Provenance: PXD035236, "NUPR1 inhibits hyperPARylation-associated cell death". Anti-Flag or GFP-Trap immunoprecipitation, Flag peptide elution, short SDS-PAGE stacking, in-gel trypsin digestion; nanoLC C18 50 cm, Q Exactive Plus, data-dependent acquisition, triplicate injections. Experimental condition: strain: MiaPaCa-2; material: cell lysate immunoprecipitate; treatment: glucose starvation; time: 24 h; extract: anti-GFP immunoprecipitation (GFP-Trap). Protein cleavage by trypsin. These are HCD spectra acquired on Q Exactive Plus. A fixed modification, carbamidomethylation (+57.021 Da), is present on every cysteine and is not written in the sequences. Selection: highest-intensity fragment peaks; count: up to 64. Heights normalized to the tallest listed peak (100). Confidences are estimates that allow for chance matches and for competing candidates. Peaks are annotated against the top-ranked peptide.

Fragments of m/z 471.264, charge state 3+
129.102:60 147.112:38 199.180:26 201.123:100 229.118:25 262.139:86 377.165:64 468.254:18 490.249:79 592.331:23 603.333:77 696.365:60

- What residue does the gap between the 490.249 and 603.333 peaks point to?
  The spacing of 113.084 matches leucine or isoleucine (L/I), whose residue mass is 113.084.

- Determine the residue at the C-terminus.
  K, that is, lysine.

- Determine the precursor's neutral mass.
  By the relation M = (m/z − 1.00728) × 3, M is 1410.770 Da.

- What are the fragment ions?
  [(147.112, "y1"), (262.139, "y2"), (377.165, "y3"), (490.249, "y4"), (603.333, "y5"), (592.331, "y10++"), (229.118, "b2"), (696.365, "b6"), (129.102, "y1-H2O"), (201.123, "a2"), (468.254, "internal KPQN")]

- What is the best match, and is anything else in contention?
  DLKPQNLLIDDK, probability 99%

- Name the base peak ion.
  m/z 201.123 is a2: the first 2 residues (DL), charge 1+, minus CO.

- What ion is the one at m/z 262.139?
  m/z 262.139 is assigned as y2, that is, the last 2 residues (DK), charge 1+.

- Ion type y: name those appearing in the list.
  y1, y2, y3, y4, y5 and y10.

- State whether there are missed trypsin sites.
  The peptide contains none.